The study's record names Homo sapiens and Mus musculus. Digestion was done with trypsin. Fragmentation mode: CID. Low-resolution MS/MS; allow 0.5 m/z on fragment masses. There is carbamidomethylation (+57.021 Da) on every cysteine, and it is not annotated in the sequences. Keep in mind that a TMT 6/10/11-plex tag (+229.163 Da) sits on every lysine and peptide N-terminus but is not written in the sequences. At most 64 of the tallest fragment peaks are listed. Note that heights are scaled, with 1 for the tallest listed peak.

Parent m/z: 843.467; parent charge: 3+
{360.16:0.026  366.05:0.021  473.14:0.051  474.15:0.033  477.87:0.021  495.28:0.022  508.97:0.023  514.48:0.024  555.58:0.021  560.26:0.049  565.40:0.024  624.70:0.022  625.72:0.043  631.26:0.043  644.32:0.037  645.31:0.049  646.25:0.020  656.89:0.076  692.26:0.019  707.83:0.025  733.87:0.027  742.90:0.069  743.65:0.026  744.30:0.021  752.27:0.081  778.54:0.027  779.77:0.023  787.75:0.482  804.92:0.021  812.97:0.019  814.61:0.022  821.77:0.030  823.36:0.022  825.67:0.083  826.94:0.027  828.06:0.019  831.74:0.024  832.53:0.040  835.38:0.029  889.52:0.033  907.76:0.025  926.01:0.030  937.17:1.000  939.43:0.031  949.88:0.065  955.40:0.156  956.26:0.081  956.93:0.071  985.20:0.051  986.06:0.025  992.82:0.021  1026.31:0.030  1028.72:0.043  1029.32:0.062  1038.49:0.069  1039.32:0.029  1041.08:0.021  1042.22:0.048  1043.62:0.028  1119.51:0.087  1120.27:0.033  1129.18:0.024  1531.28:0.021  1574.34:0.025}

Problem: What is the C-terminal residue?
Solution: Lysine, symbol K.

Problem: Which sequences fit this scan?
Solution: NHSPSPPVTPTSAAPNLASPK (99%)

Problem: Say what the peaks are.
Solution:
787.75 → b14^2+
955.40 → y7
752.27 → b5
956.26 → y7 iso1
473.14 → y2
560.26 → y3
631.26 → y4
744.30 → y5

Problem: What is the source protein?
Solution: NHS-like protein 1 (Nhsl1, Q8CAF4, Mus musculus), residues 1371 to 1391.